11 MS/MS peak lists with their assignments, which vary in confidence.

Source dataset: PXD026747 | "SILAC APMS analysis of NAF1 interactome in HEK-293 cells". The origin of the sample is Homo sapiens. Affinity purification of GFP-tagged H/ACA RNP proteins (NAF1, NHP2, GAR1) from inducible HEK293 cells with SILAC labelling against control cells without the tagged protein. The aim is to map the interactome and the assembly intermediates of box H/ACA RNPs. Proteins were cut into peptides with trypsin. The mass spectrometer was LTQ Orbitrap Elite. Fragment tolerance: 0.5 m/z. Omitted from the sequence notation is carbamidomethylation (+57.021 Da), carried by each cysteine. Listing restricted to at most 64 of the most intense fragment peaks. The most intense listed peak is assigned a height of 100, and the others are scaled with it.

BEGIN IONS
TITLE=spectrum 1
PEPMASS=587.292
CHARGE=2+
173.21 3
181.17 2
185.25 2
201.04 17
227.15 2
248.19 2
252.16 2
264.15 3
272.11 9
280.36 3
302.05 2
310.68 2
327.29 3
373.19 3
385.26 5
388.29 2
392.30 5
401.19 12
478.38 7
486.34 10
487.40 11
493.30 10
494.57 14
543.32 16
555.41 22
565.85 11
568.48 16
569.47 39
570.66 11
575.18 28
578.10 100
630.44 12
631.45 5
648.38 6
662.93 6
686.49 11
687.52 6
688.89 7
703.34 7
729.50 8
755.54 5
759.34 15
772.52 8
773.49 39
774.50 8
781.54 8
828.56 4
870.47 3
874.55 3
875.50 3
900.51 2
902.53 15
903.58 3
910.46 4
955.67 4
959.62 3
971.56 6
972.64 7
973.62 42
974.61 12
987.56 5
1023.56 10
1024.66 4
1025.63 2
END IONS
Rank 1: AEAESMYQIK[Label:2H(4)] (firm)
Modified residues: a SILAC label on K10
Chemical formula: C50H76[2H]4N12O18S
Matched intensity: 53%
Source protein: Keratin, type II cytoskeletal 8 (KRT8, P05787)
Measured neutral mass: 1172.569 Da
Order taken from the database: A1-E2
Ions assigned: y2 264.15, y3 392.30, y4 555.41, y5 686.49, y6 773.49, y7 902.53, y8 973.62, y8++ 487.40, b2 201.04, b3 272.11, b4 401.19, b8 910.46, b9 1023.56, y6-H2O 755.54, y8-H2O 955.67, a2 173.21, a4 373.19, precursor-H2O++ 578.10, y5 isotope 687.52, y6 isotope 774.50, y7 isotope 903.58, y8 isotope 974.61, b9 isotope 1024.66

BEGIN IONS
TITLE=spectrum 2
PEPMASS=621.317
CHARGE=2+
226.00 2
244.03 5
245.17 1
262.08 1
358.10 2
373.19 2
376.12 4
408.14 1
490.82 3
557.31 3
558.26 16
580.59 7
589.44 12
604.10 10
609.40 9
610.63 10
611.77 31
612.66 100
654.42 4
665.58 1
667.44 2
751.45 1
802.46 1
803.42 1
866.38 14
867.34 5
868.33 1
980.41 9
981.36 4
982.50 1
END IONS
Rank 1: EK[Label:2H(4)]NPDM[Oxidation]VAGEK[Label:2H(4)] (fair)
Measured neutral mass: 1240.619 Da
Ions assigned: y6 654.42, y8 866.38, y9 980.41, y9++ 490.82, b3 376.12, b2-H2O 244.03, precursor-H2O++ 612.66, y8 isotope 867.34, y9 isotope 981.36

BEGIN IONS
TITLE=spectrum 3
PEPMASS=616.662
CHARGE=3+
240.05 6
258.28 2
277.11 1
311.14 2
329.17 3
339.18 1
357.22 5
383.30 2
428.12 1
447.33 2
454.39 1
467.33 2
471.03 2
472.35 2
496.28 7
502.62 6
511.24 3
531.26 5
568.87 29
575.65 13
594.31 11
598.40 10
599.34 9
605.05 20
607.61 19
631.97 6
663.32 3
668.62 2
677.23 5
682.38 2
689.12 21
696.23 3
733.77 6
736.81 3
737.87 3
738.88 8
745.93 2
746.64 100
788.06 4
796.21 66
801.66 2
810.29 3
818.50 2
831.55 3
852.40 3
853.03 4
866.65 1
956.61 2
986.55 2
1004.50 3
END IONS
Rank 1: GSLVDNIQQHFLLSDR[Label:13C(6)] (firm)
Modified residues: a heavy SILAC label on R16
Chemical formula: C74[13C]6H128N24O26
Matched intensity: 62%
Source protein: Acidic fibroblast growth factor intracellular-binding protein (FIBP, O43427)
Measured neutral mass: 1846.964 Da
Order taken from the database: G1-S2, H10-L12, S14-R16
Ions assigned: y3 383.30, y4 496.28, y7++ 447.33, y8++ 511.24, y9++ 575.65, y10++ 631.97, y11++ 689.12, y12++ 746.64, y13++ 796.21, y14++ 852.40, y14+++ 568.87, b3 258.28, b4 357.22, b5 472.35, b7-NH3 682.38

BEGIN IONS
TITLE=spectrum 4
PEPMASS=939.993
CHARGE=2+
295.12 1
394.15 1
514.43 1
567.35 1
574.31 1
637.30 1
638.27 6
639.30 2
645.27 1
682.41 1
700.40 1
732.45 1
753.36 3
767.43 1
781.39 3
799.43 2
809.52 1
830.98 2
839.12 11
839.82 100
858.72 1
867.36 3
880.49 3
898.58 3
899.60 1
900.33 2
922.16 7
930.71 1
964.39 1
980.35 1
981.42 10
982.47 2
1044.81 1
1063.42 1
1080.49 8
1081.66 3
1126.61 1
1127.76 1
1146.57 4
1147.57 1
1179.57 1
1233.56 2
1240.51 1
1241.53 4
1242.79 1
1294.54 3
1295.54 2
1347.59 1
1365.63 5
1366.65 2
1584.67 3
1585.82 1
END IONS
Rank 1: LITSVADVVNNDPM[Oxidation]VGSK[Label:2H(4)] (firm)
Modified residues: oxidation on M14 and a SILAC label on K18
Chemical formula: C79H131[2H]4N21O29S
Matched intensity: 33%
Source protein: Glycogen phosphorylase, liver form (PYGL, P06737)
Measured neutral mass: 1877.971 Da
Order taken from the database: L1-V5, D7-V8, P13-V15, G16-K18
Ions assigned: y3 295.12, y6 638.27, y7 753.36, y8 867.36, y9 981.42, y10 1080.49, y12 1294.54, y13 1365.63, b8 799.43, b9 898.58, b11 1126.61, b12 1241.53, b15 1584.67, b8-H2O 781.39, b9-H2O 880.49, y6 isotope 639.30, b9 isotope 899.60, y9 isotope 982.47, y10 isotope 1081.66, b11 isotope 1127.76, y12 isotope 1295.54, y13 isotope 1366.65, b15 isotope 1585.82

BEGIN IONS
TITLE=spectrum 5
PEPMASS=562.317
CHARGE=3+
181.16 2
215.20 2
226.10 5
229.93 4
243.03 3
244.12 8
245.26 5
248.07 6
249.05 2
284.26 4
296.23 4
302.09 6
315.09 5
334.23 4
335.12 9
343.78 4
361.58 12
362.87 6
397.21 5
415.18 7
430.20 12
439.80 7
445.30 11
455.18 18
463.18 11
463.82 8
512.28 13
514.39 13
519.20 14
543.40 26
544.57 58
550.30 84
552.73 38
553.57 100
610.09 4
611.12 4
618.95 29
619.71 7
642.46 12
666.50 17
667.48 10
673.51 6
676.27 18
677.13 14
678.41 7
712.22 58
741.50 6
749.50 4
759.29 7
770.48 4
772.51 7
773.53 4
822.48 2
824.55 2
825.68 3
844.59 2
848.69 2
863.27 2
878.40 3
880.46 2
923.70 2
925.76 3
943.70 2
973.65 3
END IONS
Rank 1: no confident match
Measured neutral mass: 1683.929 Da

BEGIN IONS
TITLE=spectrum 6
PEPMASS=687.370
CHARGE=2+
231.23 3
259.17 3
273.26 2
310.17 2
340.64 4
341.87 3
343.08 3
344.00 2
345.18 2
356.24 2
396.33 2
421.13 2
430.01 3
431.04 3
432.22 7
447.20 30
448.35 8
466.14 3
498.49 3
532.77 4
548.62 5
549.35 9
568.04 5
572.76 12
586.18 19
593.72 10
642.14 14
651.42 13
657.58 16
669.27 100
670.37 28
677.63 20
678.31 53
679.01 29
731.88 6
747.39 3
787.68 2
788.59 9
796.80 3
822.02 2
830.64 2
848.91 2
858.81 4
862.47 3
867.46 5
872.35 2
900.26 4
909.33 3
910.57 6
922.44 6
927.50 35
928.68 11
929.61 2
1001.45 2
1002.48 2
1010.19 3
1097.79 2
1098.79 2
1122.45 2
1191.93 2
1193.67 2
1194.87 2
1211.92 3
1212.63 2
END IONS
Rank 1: R[Label:13C(6)]PNPDILDHER[Label:13C(6)] (good)
Modified residues: a heavy SILAC label on R1 and a heavy SILAC label on R11
Chemical formula: C45[13C]12H92N20O19
Matched intensity: 32%
Source protein: Serine/arginine repetitive matrix protein 2 (SRRM2, Q9UQ35)
Measured neutral mass: 1372.725 Da
Order taken from the database: R1-D5, I6-D8, E10-R11
Ions assigned: y2 310.17, y3 447.20, y6 788.59, b5 586.18, b8 927.50, b3-H2O 356.24, b8-H2O 909.33, b8-NH3 910.57, precursor-H2O++ 678.31, y3 isotope 448.35, b8 isotope 928.68

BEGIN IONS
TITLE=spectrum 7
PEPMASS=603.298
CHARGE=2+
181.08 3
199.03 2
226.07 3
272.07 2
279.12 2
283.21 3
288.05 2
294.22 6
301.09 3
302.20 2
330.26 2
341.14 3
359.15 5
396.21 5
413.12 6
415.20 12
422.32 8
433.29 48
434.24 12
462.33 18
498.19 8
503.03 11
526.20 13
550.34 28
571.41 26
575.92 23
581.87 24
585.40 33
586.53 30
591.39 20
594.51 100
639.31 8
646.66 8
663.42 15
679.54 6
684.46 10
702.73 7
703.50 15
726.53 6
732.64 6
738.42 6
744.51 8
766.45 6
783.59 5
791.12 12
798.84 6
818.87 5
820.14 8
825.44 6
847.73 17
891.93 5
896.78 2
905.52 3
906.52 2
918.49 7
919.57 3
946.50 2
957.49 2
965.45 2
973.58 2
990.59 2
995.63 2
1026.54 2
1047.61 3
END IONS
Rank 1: SAEAYENFLR[Label:13C(6)] (firm)
Modified residues: a heavy SILAC label on R10
Chemical formula: C47[13C]6H78N14O18
Matched intensity: 26%
Source protein: Paired amphipathic helix protein Sin3a (SIN3A, Q96ST3)
Measured neutral mass: 1204.581 Da
Order taken from the database: S1-A2, E6-F8
Ions assigned: y1 181.08, y2 294.22, y5 684.46, y6 847.73, y7 918.49, y8 1047.61, b3 288.05, b4 359.15, y6-H2O++ 415.20, b4-H2O 341.14, precursor-H2O++ 594.51, y7 isotope 919.57

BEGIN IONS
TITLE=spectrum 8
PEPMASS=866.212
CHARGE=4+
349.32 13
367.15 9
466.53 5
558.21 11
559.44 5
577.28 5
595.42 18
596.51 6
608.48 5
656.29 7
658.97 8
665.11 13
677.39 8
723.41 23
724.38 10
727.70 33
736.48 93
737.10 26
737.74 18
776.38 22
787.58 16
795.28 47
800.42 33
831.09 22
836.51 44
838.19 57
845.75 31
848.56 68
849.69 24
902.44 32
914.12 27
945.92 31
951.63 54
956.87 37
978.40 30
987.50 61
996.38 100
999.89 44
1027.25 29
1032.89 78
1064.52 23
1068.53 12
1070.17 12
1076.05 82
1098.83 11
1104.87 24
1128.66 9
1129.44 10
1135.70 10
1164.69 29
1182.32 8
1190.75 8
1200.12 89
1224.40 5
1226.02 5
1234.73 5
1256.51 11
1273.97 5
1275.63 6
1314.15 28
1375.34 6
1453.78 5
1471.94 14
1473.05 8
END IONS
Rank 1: K[Label:2H(4)]AEK[Label:2H(4)]DEMVGANFFLTLSTPPAAALDLQEVESK[Label:2H(4)] (firm)
Modified residues: a SILAC label on K1, a SILAC label on K4 and a SILAC label on K32
Chemical formula: C153H233[2H]12N37O51S
Matched intensity: 64%
Source protein: Sorting nexin-18 (SNX18, Q96RF0)
Measured neutral mass: 3460.819 Da
Order taken from the database: K1-F12, F13-L14, P19-A21, E30-K32
Ions assigned: y3 367.15, y4 466.53, y5 595.42, y6 723.41, y7 836.51, y8 951.63, y9 1064.52, y10 1135.70, y14 1471.94, y14++ 736.48, b12++ 665.11, b14++ 795.28, b15++ 845.75, b16++ 902.44, b17++ 945.92, b21++ 1128.66, b23++ 1200.12, b23+++ 800.42, b24++ 1256.51, b24+++ 838.19, b25++ 1314.15, b26+++ 914.12, b27+++ 956.87, b28+++ 999.89, b29+++ 1032.89, y3-H2O 349.32, y5-H2O 577.28, y14-H2O 1453.78, b23-H2O++ 1190.75, b18++ or b9 996.38, b31+++ or y31-H2O+++ 1104.87, y5 isotope 596.51, y6 isotope 724.38, y14 isotope 1473.05

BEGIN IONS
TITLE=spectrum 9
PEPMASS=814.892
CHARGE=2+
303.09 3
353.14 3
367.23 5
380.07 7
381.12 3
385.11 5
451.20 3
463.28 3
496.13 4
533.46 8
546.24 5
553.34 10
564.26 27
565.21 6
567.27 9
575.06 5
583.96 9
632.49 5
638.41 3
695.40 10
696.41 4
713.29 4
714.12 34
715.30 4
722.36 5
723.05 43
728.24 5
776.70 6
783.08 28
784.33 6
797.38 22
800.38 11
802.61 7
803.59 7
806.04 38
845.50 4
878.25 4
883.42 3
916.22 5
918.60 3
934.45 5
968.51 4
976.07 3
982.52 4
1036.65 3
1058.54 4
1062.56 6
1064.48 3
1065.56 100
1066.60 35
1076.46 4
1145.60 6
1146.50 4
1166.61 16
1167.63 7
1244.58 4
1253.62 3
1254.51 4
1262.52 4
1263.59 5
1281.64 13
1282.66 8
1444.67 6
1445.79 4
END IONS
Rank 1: AIYDTPCIQAESEK[Label:2H(4)] (firm)
Modified residues: a SILAC label on K14
Chemical formula: C69H105[2H]4N17O26S
Matched intensity: 67%
Source protein: 26S proteasome non-ATPase regulatory subunit 12 (PSMD12, O00232)
Measured neutral mass: 1627.769 Da
Order taken from the database: A1-I2, C7-I8, A10-E11, S12-K14
Ions assigned: y3 367.23, y5 567.27, y6 695.40, y8 968.51, y9 1065.56, y9++ 533.46, y10 1166.61, y10++ 583.96, y11 1281.64, y12 1444.67, y12++ 723.05, b4 463.28, b5 564.26, b8 934.45, b9 1062.56, b11 1262.52, y11-H2O 1263.59, y12-H2O++ 714.12, b5-H2O 546.24, b11-H2O 1244.58, precursor-H2O++ 806.04, b5 isotope 565.21, y6 isotope 696.41, y9 isotope 1066.60, y10 isotope 1167.63, y11 isotope 1282.66, y12 isotope 1445.79

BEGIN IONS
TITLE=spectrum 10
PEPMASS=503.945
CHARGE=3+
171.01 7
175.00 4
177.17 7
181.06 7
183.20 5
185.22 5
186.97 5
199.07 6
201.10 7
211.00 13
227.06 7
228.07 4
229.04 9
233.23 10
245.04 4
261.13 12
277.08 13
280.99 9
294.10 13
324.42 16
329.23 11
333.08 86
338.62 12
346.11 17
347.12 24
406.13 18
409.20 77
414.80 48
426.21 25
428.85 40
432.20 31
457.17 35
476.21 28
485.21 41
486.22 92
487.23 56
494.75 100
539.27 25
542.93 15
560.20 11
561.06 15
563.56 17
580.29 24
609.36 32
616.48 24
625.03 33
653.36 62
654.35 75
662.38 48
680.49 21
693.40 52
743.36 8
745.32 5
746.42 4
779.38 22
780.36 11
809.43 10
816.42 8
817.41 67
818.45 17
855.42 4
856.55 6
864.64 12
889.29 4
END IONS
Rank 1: GFK[Label:2H(4)]DQIYDIFQK[Label:2H(4)] (firm)
Modified residues: a SILAC label on K3 and a SILAC label on K12
Chemical formula: C71H96[2H]8N16O20
Matched intensity: 46%
Source protein: Eukaryotic initiation factor 4A-I (EIF4A1, P60842)
Measured neutral mass: 1508.813 Da
Order taken from the database: K3-Q5
Ions assigned: y3 426.21, y4 539.27, y5 654.35, y6 817.41, y6++ 409.20, y10++ 653.36, y11+++ 485.21, b5 580.29, b6 693.40, b6++ 347.12, b7 856.55, b7++ 428.85, b8++ 486.22, b9++ 542.93, b10++ 616.48, b11++ 680.49, y2-H2O 261.13, b2-H2O 186.97, a2 177.17, y6 isotope 818.45

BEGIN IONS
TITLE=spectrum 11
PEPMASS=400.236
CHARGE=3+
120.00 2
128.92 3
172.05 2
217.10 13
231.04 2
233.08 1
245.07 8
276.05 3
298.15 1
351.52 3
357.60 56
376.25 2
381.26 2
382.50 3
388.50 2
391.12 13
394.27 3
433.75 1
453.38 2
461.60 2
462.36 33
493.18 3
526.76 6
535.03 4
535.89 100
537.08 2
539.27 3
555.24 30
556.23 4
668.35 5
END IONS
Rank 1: GAFGK[Label:2H(4)]PQGTVAR[Label:13C(6)] (fair)
Measured neutral mass: 1197.686 Da
Ions assigned: y9++ 462.36, y10++ 535.89, y10+++ 357.60, b2 128.92, b3 276.05, y10-H2O++ 526.76, precursor-H2O+++ 394.27